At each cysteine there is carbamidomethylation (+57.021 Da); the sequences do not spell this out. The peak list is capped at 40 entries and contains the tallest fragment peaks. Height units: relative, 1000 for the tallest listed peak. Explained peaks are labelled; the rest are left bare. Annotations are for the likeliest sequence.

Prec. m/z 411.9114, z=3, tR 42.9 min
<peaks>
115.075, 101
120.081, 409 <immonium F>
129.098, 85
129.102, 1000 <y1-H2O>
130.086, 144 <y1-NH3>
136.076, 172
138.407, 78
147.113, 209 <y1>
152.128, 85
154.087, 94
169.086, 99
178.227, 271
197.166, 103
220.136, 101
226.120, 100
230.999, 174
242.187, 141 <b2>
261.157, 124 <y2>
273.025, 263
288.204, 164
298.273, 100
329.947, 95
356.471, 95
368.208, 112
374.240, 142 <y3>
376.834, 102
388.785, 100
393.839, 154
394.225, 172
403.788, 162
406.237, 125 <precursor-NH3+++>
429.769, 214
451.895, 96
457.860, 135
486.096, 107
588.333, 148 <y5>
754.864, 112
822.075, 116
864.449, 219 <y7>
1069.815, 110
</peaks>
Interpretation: KIKFEDVLNK
Est. probability: 0.99
Not ruled out: none in contention
Modified residues: none
Elemental formula: C57H96N14O16
Share of listed intensity explained: 41%
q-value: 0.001
Protein: Protein SOC1 (PBANKA_0720200, A0A509AHT1)
Residues: 521-530
Taxon: Plasmodium berghei
Stretches of unproven order: K1-I2, F4-E5, D6-V7

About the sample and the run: The sample was obtained from Plasmodium berghei ANKA. Conditions of this sample: strain: ANKA. Peptides were generated by digestion with trypsin. The mass spectrometer was Orbitrap Fusion Lumos.